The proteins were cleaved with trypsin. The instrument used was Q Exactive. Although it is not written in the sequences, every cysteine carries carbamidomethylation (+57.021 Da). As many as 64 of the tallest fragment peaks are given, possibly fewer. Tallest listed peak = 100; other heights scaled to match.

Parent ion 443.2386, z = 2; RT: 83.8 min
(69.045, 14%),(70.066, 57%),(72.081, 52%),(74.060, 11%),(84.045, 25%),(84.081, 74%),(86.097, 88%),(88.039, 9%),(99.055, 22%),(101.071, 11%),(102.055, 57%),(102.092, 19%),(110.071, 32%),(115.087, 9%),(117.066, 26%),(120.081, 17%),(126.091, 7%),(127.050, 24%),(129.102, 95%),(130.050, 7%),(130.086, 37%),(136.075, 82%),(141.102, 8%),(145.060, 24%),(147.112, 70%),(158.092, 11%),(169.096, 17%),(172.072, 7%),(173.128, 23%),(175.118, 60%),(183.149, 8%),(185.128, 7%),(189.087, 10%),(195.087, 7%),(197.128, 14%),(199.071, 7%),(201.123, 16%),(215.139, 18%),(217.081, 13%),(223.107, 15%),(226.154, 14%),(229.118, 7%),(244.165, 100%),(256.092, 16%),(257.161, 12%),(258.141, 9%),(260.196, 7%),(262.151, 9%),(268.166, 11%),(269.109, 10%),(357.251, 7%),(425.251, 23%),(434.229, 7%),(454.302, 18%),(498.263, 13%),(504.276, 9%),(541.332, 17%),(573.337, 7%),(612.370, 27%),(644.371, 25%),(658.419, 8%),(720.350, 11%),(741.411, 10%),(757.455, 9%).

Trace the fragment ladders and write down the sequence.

Precursor neutral mass is 884.463 Da (m/z 443.2386, charge state 2+).

Stepping through the y ions from the C-terminus, beginning from water plus a proton (19.018):
y1 147.112: +128.094 = K
y2 244.165: +97.053 = P
y3 357.251: +113.086 = L/I
y4 454.302: +97.051 = P
y5 541.332: +87.030 = S
y6 612.370: +71.038 = A
y7 741.411: +129.041 = E
Step from the final y ion to the whole peptide (MH+): 144.06 = perhaps G + S (order unknown)

Sequence with mass gaps: [144.06]EASPLPK. Each L may be isoleucine.

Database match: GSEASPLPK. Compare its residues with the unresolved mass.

- GS: calculated 144.053, observed 144.06
The peptide's calculated mass is 884.460 Da.

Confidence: confident
Fragment ions: 70.07 -> imm P, 84.05 -> imm E-H2O, 84.08 -> imm K-NH3, 86.10 -> imm L/I, 102.06 -> imm E, 117.07 -> a2, 127.05 -> b2-H2O, 129.10 -> y1-H2O, 130.09 -> y1-NH3, 145.06 -> b2, 147.11 -> y1, 226.15 -> y2-H2O, 244.17 -> y2, 256.09 -> b3-H2O, 357.25 -> y3, 434.23 -> p-H2O 2+, 454.30 -> y4, 541.33 -> y5, 612.37 -> y6, 741.41 -> y7